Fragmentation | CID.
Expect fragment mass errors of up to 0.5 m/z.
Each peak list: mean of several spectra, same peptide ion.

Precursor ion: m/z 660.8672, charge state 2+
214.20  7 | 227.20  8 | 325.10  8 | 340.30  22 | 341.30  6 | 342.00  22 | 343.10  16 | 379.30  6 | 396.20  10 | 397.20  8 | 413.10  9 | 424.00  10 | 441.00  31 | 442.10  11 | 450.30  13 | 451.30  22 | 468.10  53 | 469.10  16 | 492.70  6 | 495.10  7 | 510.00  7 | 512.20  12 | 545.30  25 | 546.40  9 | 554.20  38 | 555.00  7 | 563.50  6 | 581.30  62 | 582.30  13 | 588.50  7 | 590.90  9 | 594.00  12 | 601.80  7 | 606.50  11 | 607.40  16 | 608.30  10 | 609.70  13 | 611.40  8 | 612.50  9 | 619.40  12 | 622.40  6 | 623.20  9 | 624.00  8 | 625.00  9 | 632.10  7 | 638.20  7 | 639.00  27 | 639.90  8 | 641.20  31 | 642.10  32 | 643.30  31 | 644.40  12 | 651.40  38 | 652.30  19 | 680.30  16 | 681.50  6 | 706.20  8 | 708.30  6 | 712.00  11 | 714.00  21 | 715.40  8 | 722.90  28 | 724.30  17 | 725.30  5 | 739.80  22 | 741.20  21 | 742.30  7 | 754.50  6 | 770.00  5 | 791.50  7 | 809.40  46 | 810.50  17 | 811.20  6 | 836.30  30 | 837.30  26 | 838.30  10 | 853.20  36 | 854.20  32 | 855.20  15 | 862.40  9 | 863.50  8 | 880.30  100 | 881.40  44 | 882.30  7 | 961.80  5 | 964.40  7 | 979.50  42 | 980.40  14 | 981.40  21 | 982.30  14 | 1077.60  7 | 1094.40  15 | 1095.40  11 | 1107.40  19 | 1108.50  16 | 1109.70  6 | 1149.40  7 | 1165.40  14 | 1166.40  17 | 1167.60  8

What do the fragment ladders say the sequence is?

Precursor m/z 660.8672 at 2+ works out to 1319.720 Da neutral mass.

From the C-terminus, the y series, with water plus one proton (19.018) as its origin:
y2 227.20: +208.18 = tentatively A + H, order unknown
y4 468.10: +240.90 = tentatively K/Q + L/I, order unknown
y5 581.30: +113.20 = L/I
y6 680.30: +99.00 = V
y7 809.40: +129.10 = E
y8 880.30: +70.90 = A
y9 979.50: +99.20 = V
y10 1107.40: +127.90 = K/Q
Beyond the last y ion, up to the whole peptide (MH+): 213.33 = tentatively G + R, or N + V, order unknown

b series, read from the N-terminus, starting from a proton (1.007):
b 342.00: +340.99 = an unresolved gap
b 441.00: +99.00 = V
b 512.20: +71.20 = A
b 641.20: +129.00 = E
b 853.20: +212.00 = tentatively D + P, or L/I + V, order unknown
b 981.40: +128.20 = K/Q
b 1094.40: +113.00 = L/I
b 1165.40: +71.00 = A
Subtracting water and the last b ion from MH+: 137.32 = H

Sequence with mass gaps: (213.33 Da)(K/Q)VAEVL(K/Q)LAH. Mass does not tell L from I, so L stands for either.

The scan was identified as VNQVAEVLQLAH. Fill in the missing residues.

Gap 213.33 -> VN (213.111)
The whole peptide comes to 1319.720 Da, against 1319.720 measured.

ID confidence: 0.99
Peak assignments: y8 at 880.30; y5 at 581.30; y4 at 468.10; y7 at 809.40; y8 iso1 at 881.40; y9 at 979.50; y10(2+) at 554.20; parent-H2O(2+) at 651.40; b8 at 853.20; b6 at 641.20; b4 at 441.00; b3 at 342.00; b9 at 981.40; y10 at 1107.40; y7 iso1 at 810.50; y6 at 680.30; y4 iso1 at 469.10; y10 iso1 at 1108.50; b10 at 1094.40; y9 iso1 at 980.40; b11 at 1165.40; b9 iso1 at 982.30; y5 iso1 at 582.30; b5 at 512.20; b4 iso1 at 442.10; b10 iso1 at 1095.40; b4-NH3 at 424.00; b6-H2O at 623.20; y8-H2O at 862.40; a4 at 413.10; y11(2+) at 611.40; y2 at 227.20; b3-NH3 at 325.10; b9-NH3 at 964.40; b5-NH3 at 495.10; b10-NH3 at 1077.60